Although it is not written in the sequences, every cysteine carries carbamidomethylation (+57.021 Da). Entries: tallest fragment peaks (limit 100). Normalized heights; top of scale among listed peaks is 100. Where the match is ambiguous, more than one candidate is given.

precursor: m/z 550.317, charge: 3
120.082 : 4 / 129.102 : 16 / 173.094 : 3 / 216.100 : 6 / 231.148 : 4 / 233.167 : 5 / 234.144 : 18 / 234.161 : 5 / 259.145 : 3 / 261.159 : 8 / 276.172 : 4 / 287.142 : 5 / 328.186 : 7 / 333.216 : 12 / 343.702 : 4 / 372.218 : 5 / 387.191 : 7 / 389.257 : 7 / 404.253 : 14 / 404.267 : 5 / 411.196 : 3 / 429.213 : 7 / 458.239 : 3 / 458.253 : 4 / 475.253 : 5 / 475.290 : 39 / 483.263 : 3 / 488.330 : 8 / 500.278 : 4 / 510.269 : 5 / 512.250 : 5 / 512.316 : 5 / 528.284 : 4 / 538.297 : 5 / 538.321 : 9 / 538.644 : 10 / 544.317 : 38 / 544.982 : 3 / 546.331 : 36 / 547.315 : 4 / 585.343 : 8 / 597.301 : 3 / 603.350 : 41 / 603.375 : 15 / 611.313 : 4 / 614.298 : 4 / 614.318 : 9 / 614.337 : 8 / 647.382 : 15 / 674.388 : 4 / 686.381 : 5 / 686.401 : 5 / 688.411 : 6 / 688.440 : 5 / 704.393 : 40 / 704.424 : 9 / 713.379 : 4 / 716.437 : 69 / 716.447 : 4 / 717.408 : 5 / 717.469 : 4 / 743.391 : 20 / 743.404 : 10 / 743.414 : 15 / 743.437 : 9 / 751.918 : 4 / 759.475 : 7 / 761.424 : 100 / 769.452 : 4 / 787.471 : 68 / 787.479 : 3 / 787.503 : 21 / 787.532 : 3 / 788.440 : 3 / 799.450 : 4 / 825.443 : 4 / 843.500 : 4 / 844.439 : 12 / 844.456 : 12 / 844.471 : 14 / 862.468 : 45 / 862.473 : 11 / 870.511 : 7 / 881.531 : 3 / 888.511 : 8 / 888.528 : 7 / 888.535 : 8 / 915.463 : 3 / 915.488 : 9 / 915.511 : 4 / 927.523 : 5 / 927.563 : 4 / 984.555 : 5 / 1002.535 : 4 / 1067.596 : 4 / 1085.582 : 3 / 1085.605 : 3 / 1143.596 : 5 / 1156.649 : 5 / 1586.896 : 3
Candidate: KFLVDLATGGTAAAVSK (prob. 99%)
Modified residues: none | Molecular formula: C74H125N19O23 | Explained intensity: 67% | Bonds covered: 15 of 16 | Precursor neutral mass: 1647.929 Da | Residues whose order the peaks leave open: K1-F2
Peaks accounted for:
120.082  Imm-F
129.102  y1-H2O
173.094  int. AT
216.100  int. TGG
233.167  int. FL-CO
234.144  y2
259.145  b2-NH3
261.159  int. FL
276.172  b2
328.186  int. LVD
333.216  y3
343.702  y8-H2O++
389.257  b3
404.253  y4
458.253  y5-NH3
475.290  y5
488.330  b4
544.317  precursor-H2O+++
546.331  y6
585.343  b5-H2O
603.350  b5
614.337  b13-H2O++
647.382  y7
686.381  y8-H2O
688.440  a6
704.393  y8
716.437  b6
743.404  y9-H2O
751.918  b16++
759.475  a7
761.424  y9
769.452  b7-H2O
787.471  b7
844.456  y10-H2O
862.468  y10
870.511  b8-H2O
888.511  b8
915.488  y11-H2O
927.523  b9-H2O
984.555  b10-H2O
1085.605  b11-H2O
1143.596  y13-H2O
1156.649  b12-H2O

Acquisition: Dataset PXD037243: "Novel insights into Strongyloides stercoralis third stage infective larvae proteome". The biological source of the sample is Strongyloides stercoralis. Sample conditions: material: infective third-stage larvae (iL3); time: 3 days agar plate culture; extract: RapiGest SF in TEAB lysate, tryptic digest. Proteins were subjected to digestion with trypsin. The instrument used was TripleTOF 5600.